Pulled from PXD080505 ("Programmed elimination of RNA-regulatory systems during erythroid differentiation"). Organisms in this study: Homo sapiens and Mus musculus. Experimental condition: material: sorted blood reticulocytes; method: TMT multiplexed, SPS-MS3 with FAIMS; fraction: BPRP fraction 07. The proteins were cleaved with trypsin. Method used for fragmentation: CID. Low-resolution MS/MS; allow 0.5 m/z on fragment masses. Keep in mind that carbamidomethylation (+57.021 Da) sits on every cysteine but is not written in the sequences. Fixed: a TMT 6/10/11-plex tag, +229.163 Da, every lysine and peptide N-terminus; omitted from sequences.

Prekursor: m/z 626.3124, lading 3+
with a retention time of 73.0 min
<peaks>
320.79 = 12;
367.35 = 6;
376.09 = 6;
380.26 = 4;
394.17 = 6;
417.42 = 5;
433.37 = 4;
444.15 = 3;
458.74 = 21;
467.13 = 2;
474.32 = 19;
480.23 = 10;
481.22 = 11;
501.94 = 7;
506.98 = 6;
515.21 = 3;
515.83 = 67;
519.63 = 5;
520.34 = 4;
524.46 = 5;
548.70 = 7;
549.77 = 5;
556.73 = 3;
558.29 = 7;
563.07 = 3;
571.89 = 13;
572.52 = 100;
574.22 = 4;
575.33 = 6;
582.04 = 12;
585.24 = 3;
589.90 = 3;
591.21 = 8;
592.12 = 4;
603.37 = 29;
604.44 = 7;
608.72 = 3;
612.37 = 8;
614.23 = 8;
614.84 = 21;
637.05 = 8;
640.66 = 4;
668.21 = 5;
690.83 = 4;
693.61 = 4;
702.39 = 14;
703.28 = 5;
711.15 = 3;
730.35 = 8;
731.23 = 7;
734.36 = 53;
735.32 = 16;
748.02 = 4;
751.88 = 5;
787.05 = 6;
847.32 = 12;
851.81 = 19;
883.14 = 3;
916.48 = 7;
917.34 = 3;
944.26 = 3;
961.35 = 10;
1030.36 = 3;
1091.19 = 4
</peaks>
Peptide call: HLCFENLMEGIER, near certain
Modifications: only the fixed ones
Molecular formula: C78[13C]4H130N21[15N]O24S2
Calculated monoisotopic mass: 1875.9174 Da
Error: -1.1 ppm
Matched intensity: 64%
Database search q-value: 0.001
Observed mass: 1875.915 Da
Residues the ladder does not order: F4-E5, G10-E12
Labelled peaks:
ion	m/z
y4+	474.32
y5+	603.37
y6+	734.36
y7+	847.32
y8+	961.35
y8++	481.22
b1+	367.35
b2+	480.23
b3++	320.79
b5+	916.48
b5++	458.74
b6+	1030.36
b6++	515.83
b7++	572.52
b9++	702.39
b12++	851.81
y5-H2O+	585.24
a3+	612.37
y5+ isotope	604.44
y6+ isotope	735.32
b5+ isotope	917.34